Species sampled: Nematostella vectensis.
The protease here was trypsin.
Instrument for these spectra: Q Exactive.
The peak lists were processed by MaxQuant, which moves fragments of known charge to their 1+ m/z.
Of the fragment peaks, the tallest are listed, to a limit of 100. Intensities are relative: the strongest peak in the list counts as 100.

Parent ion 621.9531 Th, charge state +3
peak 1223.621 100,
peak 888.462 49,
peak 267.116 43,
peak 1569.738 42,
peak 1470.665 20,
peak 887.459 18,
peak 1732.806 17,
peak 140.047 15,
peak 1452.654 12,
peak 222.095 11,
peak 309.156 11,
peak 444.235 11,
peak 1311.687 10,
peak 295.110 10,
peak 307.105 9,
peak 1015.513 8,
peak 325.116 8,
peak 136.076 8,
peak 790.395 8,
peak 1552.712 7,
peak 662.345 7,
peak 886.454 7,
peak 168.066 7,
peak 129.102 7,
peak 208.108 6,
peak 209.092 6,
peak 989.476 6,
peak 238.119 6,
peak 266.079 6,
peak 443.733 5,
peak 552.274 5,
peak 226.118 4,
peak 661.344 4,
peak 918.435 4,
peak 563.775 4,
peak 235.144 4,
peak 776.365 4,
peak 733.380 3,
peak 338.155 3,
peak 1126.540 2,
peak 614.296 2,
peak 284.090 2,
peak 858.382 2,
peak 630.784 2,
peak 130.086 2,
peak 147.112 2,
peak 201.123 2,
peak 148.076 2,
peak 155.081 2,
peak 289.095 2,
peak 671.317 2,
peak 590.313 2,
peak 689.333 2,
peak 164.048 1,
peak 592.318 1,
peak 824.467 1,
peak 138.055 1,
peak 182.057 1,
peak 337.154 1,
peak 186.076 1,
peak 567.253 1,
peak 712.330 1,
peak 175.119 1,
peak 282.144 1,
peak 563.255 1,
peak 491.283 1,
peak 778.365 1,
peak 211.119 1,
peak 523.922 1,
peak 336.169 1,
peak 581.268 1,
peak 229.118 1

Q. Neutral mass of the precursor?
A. 1862.837 Da = 3 × (m/z − 1.00728).

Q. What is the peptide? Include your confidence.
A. MYVENTHAQTHNQYK - firm

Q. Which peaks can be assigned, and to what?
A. 267.116: a2 | 1569.738: y13 | 1470.665: y12 | 1732.806: y14 | 1452.654: y12-H2O | 295.110: b2 | 136.076: imm(Y) | 790.395: y6 | 1552.712: y13-NH3 | 129.102: y1-H2O | 989.476: y8 | 552.274: y4 | 918.435: y7 | 563.775: y9^2 | 776.365: y13-H2O^2 | 1126.540: y9 | 614.296: y10^2 | 858.382: y14-NH3^2 | 130.086: y1-NH3 | 147.112: y1 | 671.317: y11^2 | 689.333: y5

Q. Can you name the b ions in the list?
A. b2.

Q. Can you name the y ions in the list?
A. y1, y4, y5, y6, y7, y8, y9, y10, y11, y12, y13 and y14.

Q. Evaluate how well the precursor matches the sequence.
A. m/z calculated: 621.9529. Resulting error: +0.3 ppm.